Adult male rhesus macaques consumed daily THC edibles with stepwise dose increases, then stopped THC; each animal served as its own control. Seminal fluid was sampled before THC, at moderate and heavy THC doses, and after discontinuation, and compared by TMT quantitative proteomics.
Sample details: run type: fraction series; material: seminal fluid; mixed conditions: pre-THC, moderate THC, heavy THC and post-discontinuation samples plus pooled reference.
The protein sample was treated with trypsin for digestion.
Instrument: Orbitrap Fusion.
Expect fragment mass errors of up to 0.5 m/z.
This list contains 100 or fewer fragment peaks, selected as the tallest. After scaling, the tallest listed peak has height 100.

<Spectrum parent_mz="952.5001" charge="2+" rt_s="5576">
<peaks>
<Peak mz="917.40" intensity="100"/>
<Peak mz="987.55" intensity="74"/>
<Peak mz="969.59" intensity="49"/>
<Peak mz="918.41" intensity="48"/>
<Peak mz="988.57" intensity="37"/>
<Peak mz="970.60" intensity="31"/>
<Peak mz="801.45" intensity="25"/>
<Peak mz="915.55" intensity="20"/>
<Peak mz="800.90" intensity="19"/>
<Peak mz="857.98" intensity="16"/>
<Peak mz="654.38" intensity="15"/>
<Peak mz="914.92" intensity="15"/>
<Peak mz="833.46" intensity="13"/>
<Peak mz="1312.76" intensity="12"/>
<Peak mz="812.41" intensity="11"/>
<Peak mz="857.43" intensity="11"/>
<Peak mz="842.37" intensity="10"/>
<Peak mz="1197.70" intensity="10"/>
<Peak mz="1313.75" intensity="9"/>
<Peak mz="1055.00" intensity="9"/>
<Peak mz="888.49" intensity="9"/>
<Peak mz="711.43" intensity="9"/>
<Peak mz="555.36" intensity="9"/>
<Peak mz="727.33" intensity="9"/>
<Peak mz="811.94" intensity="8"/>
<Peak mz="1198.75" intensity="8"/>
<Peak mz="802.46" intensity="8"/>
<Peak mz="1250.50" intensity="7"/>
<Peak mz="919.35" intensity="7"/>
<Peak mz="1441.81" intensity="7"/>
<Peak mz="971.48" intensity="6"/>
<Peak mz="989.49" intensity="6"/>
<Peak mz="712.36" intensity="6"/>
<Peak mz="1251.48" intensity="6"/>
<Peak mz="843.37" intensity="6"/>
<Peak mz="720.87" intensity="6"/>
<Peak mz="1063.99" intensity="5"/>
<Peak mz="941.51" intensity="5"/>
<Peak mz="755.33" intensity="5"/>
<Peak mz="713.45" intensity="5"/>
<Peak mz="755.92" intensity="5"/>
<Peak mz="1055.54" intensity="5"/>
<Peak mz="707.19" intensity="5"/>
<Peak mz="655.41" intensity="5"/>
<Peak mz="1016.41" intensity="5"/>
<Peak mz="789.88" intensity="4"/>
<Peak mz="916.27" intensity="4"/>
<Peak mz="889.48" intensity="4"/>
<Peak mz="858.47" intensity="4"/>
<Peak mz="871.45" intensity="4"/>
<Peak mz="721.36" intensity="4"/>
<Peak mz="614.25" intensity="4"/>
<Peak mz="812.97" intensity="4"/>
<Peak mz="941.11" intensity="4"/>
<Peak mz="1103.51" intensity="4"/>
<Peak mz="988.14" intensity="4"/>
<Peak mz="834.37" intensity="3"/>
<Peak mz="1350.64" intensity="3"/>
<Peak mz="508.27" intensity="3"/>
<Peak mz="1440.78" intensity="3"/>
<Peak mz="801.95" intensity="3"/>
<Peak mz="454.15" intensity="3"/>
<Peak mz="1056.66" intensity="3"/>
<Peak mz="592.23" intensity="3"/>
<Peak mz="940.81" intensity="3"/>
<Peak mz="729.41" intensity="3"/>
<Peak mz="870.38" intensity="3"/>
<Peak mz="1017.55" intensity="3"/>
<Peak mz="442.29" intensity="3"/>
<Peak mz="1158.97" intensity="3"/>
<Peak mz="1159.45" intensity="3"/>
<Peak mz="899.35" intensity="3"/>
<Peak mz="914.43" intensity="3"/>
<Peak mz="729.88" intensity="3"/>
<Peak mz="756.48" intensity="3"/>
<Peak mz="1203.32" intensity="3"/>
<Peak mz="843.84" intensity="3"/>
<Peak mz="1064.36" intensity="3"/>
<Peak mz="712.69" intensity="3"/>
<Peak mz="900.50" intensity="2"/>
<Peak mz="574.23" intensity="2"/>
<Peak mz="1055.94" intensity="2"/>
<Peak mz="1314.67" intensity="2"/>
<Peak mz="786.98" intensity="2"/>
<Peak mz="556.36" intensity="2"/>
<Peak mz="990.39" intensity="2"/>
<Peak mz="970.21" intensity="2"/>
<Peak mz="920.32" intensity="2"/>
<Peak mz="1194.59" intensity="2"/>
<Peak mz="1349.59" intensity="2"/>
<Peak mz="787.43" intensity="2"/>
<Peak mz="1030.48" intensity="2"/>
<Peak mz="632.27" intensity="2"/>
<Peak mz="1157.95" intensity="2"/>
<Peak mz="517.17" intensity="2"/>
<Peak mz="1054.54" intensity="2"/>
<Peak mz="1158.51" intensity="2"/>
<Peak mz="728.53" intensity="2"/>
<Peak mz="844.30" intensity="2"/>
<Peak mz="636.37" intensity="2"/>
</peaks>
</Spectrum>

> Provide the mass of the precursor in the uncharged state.
Taking the proton mass 1.00728 off the m/z and then multiplying by 2 gives 1902.986 Da.

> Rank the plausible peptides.
(tmtpro)-HIVFSVPIDQC(cam)IDG 0.99

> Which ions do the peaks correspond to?
b1 (442.29), b2 (555.36), b2 13C (556.36), y5-18 (574.23), y5 (592.23), b3-18 (636.37), b3 (654.38), b3 13C (655.41), y6 (707.19), b11^2 (800.90), b4 (801.45), b12^2 (857.43), b5 (888.49), b5 13C (889.48), y8-18 (899.35), b13^2 (914.92), y8 (917.40), y8 13C (918.41), b6-18 (969.59), b6 (987.55), y9 (1016.41), y9 13C (1017.55), y10 (1103.51), b8 (1197.70), b8 13C (1198.75), y11 (1250.50), y11 13C (1251.48), b9 (1312.76), b9 13C (1313.75), y12 (1349.59), b10 (1440.78)

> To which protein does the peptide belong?
Lipocalin 2 (LCN2, H9H4D4), residues 224 to 237 (not unique: other genes encoding it, 1).

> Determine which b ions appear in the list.
b1, b2, b3, b4, b5, b6, b8, b9, b10, b11, b12 and b13.

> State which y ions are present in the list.
y5, y6, y8, y9, y10, y11 and y12.